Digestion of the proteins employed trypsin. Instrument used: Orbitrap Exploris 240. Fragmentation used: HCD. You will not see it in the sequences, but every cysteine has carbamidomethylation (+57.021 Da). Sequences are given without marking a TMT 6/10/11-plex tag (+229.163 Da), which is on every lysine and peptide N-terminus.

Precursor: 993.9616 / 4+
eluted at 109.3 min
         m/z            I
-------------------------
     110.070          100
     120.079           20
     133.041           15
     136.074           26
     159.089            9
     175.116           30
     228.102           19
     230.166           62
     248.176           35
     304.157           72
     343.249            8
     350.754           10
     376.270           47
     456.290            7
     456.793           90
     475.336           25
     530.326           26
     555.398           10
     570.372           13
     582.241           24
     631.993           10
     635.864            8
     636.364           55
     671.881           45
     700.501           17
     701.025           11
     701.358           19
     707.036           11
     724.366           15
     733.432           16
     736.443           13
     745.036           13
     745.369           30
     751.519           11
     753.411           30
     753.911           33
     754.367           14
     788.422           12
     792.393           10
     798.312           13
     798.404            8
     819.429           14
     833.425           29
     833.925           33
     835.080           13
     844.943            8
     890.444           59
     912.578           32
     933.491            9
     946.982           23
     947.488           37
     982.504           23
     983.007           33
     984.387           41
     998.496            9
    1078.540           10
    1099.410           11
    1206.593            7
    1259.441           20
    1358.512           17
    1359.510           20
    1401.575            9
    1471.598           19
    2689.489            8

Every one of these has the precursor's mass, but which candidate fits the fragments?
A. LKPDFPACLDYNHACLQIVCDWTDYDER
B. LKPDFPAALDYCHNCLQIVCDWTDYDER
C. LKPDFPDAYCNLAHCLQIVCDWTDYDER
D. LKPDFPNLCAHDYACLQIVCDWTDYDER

Candidate C. The number of matched b and y ions is 16 for A, 16 for B, 22 for C and 16 for D.

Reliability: firm
Peak annotations: 110.070 [H immonium], 120.079 [F immonium], 133.041 [C(cam) immonium], 136.074 [Y immonium], 159.089 [W immonium], 175.116 [y1], 230.166 [cleaved tag], 304.157 [y2], 343.249 [b1], 350.754 [b2^2], 456.793 [b4^2], 530.326 [b5^2], 582.241 [y4], 636.364 [b7^2], 671.881 [b8^2], 700.501 [b2], 701.025 [b14^3], 701.358 [b14^3 iso1], 753.411 [b9^2], 753.911 [b9^2 iso1], 754.367 [b15^3], 798.312 [y6], 833.425 [b10^2], 833.925 [b10^2 iso1], 890.444 [b11^2], 912.578 [b4], 946.982 [b12^2], 947.488 [b12^2 iso1], 982.504 [b13^2], 983.007 [b13^2 iso1], 984.387 [y7], 1099.410 [y8], 1259.441 [y9], 1358.512 [y10], 1359.510 [y10 iso1], 1471.598 [y11]